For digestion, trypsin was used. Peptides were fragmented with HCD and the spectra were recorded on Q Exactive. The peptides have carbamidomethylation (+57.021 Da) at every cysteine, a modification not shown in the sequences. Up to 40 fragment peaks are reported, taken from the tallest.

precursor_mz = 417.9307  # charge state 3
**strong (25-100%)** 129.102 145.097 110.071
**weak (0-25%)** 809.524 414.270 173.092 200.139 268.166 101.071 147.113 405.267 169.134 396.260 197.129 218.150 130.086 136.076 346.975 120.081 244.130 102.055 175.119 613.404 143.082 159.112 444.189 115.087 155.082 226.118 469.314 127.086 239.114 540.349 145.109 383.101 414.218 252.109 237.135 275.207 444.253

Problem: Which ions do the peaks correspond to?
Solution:
147.11,y1 +K
218.15,y2 +A
159.11,y3++ +V
414.27,y4 +P
613.40,y6 +AK
540.35,y11++
173.09,b2 +TA
129.10,y1-H2O
130.09,y1-NH3
200.14,y2-H2O
396.26,y4-H2O
155.08,b2-H2O
145.10,a2
268.17,internal-PVA

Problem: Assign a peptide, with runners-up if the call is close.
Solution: TAVAKPAAKPVAK, 98%

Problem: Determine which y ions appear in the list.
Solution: y1, y2, y3, y4, y6 and y11.

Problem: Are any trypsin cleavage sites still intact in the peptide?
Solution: Count: 0.

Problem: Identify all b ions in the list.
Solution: b2.

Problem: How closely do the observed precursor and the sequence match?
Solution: Error in ppm: -0.6 (calculated m/z 417.9310).